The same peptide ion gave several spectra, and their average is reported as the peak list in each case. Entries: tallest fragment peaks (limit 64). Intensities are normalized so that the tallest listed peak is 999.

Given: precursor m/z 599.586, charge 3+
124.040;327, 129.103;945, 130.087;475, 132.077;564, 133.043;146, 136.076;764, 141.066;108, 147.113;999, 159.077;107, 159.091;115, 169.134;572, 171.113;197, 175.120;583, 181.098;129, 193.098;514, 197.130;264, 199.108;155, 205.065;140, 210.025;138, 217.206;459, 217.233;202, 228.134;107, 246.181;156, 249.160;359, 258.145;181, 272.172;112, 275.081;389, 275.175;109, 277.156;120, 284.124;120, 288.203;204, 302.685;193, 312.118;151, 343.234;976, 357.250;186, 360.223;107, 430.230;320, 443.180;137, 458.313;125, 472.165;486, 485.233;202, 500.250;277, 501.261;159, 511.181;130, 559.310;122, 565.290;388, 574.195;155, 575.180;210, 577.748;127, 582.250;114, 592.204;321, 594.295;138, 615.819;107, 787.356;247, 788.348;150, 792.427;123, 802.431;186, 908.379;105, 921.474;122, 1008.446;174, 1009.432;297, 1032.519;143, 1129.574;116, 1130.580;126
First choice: GM(ox)GESNPVTGN(deam)TC(cam)DNVK, 0.75; or GM(ox)GESNPVTGNTC(cam)DN(deam)VK, 0.15
Protein match: Outer membrane protein A (ompA, P0A910) | Protein positions: 299-315 | Taxon: Escherichia coli
Matched peaks (first sequence):
y1-H2O: 129.10
y1-NH3: 130.09
imm C(cam): 133.04
b2-CH4SO: 141.07
y1: 147.11
b2: 205.07
y2: 246.18
y3: 360.22
b6-H2O: 574.20
b6-NH3: 575.18
b6: 592.20
y8: 908.38
y9: 1009.43

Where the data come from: Organism(s): Escherichia coli. Fragmentation was done with HCD.